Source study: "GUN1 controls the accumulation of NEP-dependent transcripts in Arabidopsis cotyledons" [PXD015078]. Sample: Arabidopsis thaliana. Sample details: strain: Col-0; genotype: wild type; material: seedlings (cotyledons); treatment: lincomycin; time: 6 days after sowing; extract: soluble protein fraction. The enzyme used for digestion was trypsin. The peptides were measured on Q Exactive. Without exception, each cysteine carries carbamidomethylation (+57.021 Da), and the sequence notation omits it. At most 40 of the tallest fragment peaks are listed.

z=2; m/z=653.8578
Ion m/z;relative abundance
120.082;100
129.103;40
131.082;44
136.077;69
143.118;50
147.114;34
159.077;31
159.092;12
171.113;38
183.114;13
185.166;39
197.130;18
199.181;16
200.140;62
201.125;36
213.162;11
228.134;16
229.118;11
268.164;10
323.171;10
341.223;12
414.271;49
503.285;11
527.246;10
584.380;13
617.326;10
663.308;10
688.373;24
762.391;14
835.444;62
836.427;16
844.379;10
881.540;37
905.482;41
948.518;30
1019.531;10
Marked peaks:
120.082,immonium F
129.103,y1-H2O
143.118,a2
147.114,y1
171.113,b2
503.285,y5
617.326,y6
688.373,y7
835.444,y8
948.518,y9
Proposed sequence: GLSTLFANAGLDK
Probability: 99%
Theoretical neutral mass: 1305.6929 Da; Mass error: +6.3 ppm; Share of listed intensity explained: 39%